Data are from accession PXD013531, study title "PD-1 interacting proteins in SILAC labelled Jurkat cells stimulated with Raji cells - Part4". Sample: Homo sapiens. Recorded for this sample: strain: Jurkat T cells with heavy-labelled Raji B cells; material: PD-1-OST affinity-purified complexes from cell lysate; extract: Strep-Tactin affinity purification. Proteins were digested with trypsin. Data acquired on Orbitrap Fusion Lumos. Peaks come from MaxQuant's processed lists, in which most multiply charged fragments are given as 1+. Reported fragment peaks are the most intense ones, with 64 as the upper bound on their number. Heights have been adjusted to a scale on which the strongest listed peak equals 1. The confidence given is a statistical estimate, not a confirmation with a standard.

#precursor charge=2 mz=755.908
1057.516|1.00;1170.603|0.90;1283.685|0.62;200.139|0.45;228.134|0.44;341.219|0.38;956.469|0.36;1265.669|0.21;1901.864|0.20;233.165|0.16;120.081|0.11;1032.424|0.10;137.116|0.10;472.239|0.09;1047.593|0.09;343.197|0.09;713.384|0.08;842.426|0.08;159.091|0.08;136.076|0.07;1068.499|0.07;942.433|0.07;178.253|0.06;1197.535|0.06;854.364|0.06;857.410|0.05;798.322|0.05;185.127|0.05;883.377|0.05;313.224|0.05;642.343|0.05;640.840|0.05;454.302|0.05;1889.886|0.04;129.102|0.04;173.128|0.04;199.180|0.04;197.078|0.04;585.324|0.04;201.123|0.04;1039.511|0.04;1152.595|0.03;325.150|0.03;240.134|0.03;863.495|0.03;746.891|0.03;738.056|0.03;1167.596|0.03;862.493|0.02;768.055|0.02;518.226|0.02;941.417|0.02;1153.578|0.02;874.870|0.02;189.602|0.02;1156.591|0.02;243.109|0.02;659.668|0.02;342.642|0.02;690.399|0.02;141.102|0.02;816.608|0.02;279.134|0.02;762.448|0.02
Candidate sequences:
- NILLTNEQLESAR(+10) (confidence 99%)
Modified residues: a heavy SILAC label on R13 | Elemental formula: C57[13C]6H109N15[15N]4O23 | Intensity explained: 70% | Bond coverage: 10 of 12 | Source protein: Sideroflexin-1 (SFXN1, Q9H9B4) | Protein positions: 36-48 | Species: Homo sapiens | Neutral mass: 1509.801 Da | Residues whose order the peaks leave open: N1-I2, S11-A12
Matched peaks:
185.13  y1
343.20  y3
472.24  y4
585.32  y5
713.38  y6
842.43  y7
956.47  y8
1057.52  y9
1170.60  y10
1283.69  y11
642.34  y11++
228.13  b2
341.22  b3
454.30  b4
1039.51  y9-H2O
1152.60  y10-H2O
1153.58  y10-NH3
1265.67  y11-H2O
200.14  a2
313.22  a3